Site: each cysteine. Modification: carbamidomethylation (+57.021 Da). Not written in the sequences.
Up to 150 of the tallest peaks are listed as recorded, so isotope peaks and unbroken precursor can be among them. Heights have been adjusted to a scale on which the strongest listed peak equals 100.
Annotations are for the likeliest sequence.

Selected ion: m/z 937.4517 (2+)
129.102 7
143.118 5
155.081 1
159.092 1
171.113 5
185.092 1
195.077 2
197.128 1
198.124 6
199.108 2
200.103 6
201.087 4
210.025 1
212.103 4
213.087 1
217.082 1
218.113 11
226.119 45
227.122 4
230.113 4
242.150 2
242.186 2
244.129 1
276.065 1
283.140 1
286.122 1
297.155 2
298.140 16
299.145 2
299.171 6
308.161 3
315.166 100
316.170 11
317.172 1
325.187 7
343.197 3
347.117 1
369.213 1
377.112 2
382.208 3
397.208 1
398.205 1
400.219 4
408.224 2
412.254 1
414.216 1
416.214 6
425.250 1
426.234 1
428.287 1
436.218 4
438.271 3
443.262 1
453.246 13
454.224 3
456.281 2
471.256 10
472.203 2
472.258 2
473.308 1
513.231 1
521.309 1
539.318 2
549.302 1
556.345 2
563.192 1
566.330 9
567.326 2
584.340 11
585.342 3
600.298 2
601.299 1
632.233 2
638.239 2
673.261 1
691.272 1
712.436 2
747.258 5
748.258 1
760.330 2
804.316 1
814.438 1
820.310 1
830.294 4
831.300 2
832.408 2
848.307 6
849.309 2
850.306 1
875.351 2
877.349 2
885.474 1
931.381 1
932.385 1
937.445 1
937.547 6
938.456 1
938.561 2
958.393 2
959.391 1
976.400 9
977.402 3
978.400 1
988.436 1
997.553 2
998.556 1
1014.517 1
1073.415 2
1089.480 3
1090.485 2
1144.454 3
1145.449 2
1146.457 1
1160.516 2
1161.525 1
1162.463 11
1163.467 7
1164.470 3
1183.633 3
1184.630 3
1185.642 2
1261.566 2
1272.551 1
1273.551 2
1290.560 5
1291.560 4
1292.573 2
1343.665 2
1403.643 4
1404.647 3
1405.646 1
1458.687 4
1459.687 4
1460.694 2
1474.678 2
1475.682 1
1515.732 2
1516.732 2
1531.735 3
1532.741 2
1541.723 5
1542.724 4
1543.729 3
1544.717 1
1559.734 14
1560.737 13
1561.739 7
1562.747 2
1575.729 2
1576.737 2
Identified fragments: 218.11 -> y2 +QA; 315.17 -> y3 +P; 416.21 -> y4 +T; 691.27 -> y6 +CD; 877.35 -> y7 +W; 1162.46 -> y10 +PGM; 1290.56 -> y11 +K; 1403.64 -> y12 +L; 1474.68 -> y13 +A; 1575.73 -> y14 +T; 171.11 -> b2 +GL; 299.17 -> b3 +Q; 400.22 -> b4 +T; 471.26 -> b5 +A; 584.34 -> b6 +L; 712.44 -> b7 +K; 997.55 -> b10 +PGM; 1183.63 -> b11 +W; 1343.67 -> b12 +C; 1458.69 -> b13 +D; 1559.73 -> b14 +T; 200.10 -> y2-H2O; 201.09 -> y2-NH3; 297.16 -> y3-H2O; 298.14 -> y3-NH3; 398.21 -> y4-H2O; 513.23 -> y5-H2O; 673.26 -> y6-H2O; 1144.45 -> y10-H2O; 1272.55 -> y11-H2O; 382.21 -> b4-H2O; 453.25 -> b5-H2O; 566.33 -> b6-H2O; 1541.72 -> b14-H2O; 143.12 -> a2; 443.26 -> a5; 556.35 -> a6; 1531.74 -> a14; 937.45 -> p²⁺; 155.08 -> PG internal; 198.12 -> PQ-CO internal; 199.11 -> TP internal; 212.10 -> QT-H2O internal; 217.08 -> DT internal; 226.12 -> PQ internal; 230.11 -> QT internal; 242.15 -> LQ internal; 242.19 -> LK internal; 276.07 -> CD internal; 286.12 -> PGM internal; 325.19 -> LQT-H2O internal; 343.20 -> LQT internal; 347.12 -> WC internal; 377.11 -> CDT internal; 414.22 -> KPGM internal; 472.20 -> PGMW internal; 563.19 -> WCDT internal; 632.23 -> PGMWC internal; 747.26 -> PGMWCD internal; 159.09 -> immonium W; 227.12 -> PQ internal+i; 299.15 -> y3-NH3+i; 316.17 -> y3+i; 317.17 -> y3+2i; 472.26 -> b5+i; 585.34 -> b6+i; 748.26 -> PGMWCD internal+i; 998.56 -> b10+i; 1145.45 -> y10-H2O+i; 1146.46 -> y10-H2O+2i; 1163.47 -> y10+i; 1164.47 -> y10+2i; 1184.63 -> b11+i; 1185.64 -> b11+2i; 1273.55 -> y11-H2O+i; 1291.56 -> y11+i; 1292.57 -> y11+2i; 1404.65 -> y12+i; 1405.65 -> y12+2i; 1459.69 -> b13+i; 1460.69 -> b13+2i; 1475.68 -> y13+i; 1532.74 -> a14+i; 1542.72 -> b14-H2O+i; 1543.73 -> b14-H2O+2i; 1560.74 -> b14+i; 1561.74 -> b14+2i; 1562.75 -> b14+3i; 1576.74 -> y14+i
Suggested sequence: GLQTALKPGMWCDTPQA [0.99]
PTMs: only the fixed ones | Calculated monoisotopic mass: 1872.8862 Da | Precursor mass error: +1.4 ppm | Matched intensity: 79% | Bonds covered: 12 of 16 | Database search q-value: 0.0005 | Specificity: one end was not made by the enzyme

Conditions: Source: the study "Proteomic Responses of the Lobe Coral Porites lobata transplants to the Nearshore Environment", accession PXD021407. organism=Porites lobata. Sample conditions: material: coral fragment; extract: host S9 post-mitochondrial protein fraction, tryptic digest. Protease used: trypsin. Precursors were fragmented using HCD; instrument: Q Exactive.